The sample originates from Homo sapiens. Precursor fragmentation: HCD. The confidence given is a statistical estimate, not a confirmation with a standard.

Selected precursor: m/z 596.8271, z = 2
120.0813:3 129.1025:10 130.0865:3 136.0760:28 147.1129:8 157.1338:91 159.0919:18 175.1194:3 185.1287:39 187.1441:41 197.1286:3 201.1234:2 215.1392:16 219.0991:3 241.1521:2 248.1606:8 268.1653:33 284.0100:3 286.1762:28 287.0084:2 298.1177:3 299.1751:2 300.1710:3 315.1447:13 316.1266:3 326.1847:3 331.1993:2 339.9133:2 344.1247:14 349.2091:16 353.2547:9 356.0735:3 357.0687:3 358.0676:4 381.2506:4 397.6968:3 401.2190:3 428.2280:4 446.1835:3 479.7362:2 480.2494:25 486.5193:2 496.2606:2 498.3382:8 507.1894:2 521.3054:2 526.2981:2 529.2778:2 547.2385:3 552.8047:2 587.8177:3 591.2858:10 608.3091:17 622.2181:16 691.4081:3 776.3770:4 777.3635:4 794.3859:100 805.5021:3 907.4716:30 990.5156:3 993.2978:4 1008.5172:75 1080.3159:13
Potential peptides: {"AITLWQMTTK": "near certain, 99%"}
Chemical formula: C54H89N13O15S | Calculated monoisotopic mass: 1191.6322 Da | Error: +6.3 ppm | Share of listed intensity explained: 80% | Species: Homo sapiens
Peak annotations: 129.10 = y1-H2O+; 130.09 = y1-NH3+; 147.11 = y1+; 157.13 = a2+; 159.09 = immonium W; 185.13 = b2+; 187.14 = int IT-CO; 197.13 = int IT-H2O; 215.14 = int IT; 248.16 = y2+; 268.17 = b3-H2O+; 286.18 = b3+; 300.17 = int LW; 315.14 = int WQ; 331.20 = y3-H2O+; 349.21 = y3+; 381.25 = b4-H2O+; 397.70 = y6++; 401.22 = int TLW; 428.23 = int LWQ; 446.18 = int WQM; 480.25 = y4+; 529.28 = int TLWQ; 587.82 = parent-H2O++; 591.29 = y5-NH3+; 608.31 = y5+; 776.38 = y6-H2O+; 777.36 = y6-NH3+; 794.39 = y6+; 907.47 = y7+; 990.52 = y8-H2O+; 1008.52 = y8+